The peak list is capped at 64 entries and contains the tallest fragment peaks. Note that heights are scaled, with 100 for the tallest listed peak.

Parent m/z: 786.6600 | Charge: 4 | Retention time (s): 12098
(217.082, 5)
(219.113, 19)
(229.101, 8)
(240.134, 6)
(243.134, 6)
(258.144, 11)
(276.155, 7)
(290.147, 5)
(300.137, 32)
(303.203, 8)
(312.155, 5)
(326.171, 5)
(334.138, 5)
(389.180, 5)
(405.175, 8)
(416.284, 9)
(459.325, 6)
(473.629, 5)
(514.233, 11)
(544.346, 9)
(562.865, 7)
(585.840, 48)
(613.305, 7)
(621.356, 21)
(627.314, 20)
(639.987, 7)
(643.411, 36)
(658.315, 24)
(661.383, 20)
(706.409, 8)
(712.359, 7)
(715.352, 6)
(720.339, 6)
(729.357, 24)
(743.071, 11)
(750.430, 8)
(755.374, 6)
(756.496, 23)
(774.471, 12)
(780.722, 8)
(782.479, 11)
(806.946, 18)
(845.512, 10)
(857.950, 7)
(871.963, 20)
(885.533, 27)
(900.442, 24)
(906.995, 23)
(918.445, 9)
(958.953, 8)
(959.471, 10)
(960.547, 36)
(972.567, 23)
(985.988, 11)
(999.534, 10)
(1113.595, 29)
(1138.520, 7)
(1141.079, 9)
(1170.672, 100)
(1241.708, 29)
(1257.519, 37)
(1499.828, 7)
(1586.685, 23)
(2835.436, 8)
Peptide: AFADALESIPMALAEN(+0.98)SGLAPIDALSDLKAK, 0.25; else AFADALESIPMALAENSGLAPIDALSDLKAK with an M+1 precursor, 0.05; else something unlisted, 0.70
Neutral mass: 3142.611 Da
Fragment ions (best match): internal-ES = 217.082, b2 = 219.113, internal-PM = 229.101, internal-SGL-H2O = 240.134, internal-LE = 243.134, internal-SGL = 258.144, b3 = 290.147, internal-PMA = 300.137, internal-PID = 326.171, internal-FAD = 334.138, b4 = 405.175, y4 = 459.325, y11++ = 585.840, internal-PMALAE = 613.305, y12++ = 621.356, y6 = 661.383, y14++ = 706.409, y7 = 774.471, y8 = 845.512, y17++ = 871.963, b9-H2O = 900.442, b9 = 918.445, y9 = 960.547, y20++ = 999.534, y22++ = 1113.595, y11 = 1170.672, y12 = 1241.708

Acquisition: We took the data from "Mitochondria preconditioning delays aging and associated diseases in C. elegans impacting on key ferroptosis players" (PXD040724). The sample derives from Caenorhabditis elegans. Sample details: material: whole worms; extract: tryptic digest of worm lysate. The sample was digested using trypsin. For these measurements the instrument was Q Exactive.